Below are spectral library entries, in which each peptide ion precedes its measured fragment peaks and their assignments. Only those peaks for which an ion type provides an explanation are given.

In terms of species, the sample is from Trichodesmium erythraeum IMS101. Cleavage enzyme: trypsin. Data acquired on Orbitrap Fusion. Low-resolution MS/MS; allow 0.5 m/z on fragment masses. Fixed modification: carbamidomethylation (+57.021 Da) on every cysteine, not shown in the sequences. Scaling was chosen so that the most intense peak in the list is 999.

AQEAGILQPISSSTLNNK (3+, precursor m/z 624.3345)
m=129.12;h=176 [y1-18]
m=147.12;h=155 [y1]
m=200.10;h=378 [b2]
m=329.11;h=152 [b3]
m=357.15;h=152 [y3-18]
m=375.23;h=165 [y3]
m=400.18;h=134 [b4]
m=488.24;h=136 [y4]
m=530.77;h=139 [y10(2+)]
m=542.26;h=159 [a6]
m=553.23;h=175 [b6-17]
m=570.27;h=369 [b6]
m=589.30;h=162 [y5]
m=676.27;h=172 [y6]
m=763.35;h=216 [y7]
m=811.31;h=132 [b8]
m=833.34;h=147 [y8-17]
m=850.40;h=999 [y8]
m=851.37;h=336 [y8 iso1]
m=1060.51;h=542 [y10]
m=1061.48;h=390 [y10 iso1]
Match probability: 0.99

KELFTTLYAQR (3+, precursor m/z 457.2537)
m=136.07;h=539 [immonium Y]
m=175.07;h=559 [y1]
m=303.10;h=156 [y2]
m=357.16;h=135 [y3-17]
m=371.19;h=149 [b3]
m=374.20;h=672 [y3]
m=375.13;h=231 [y3 iso1]
m=518.23;h=208 [b4]
m=520.24;h=214 [y4-17]
m=537.21;h=999 [y4]
m=601.25;h=139 [b5-18]
m=650.28;h=232 [y5]
m=702.36;h=133 [b6-18]
m=720.29;h=113 [b6]
m=751.36;h=162 [y6]
Match probability: 0.99

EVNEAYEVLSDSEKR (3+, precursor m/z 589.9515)
m=136.09;h=336 [immonium Y]
m=175.11;h=269 [y1]
m=201.12;h=857 [a2]
m=229.10;h=270 [b2]
m=303.19;h=212 [y2]
m=315.15;h=186 [a3]
m=325.12;h=298 [b3-18]
m=361.21;h=145 [y6(2+)]
m=417.70;h=148 [y7(2+)]
m=433.18;h=142 [y11(3+)]
m=519.29;h=436 [y4]
m=531.80;h=189 [y9(2+)]
m=613.78;h=132 [y10(2+)]
m=634.32;h=261 [y5]
m=721.32;h=999 [y6]
m=722.28;h=357 [y6 iso1]
m=834.38;h=908 [y7]
m=933.52;h=387 [y8]
m=934.51;h=187 [y8 iso1]
m=1062.44;h=226 [y9]
Match probability: 0.99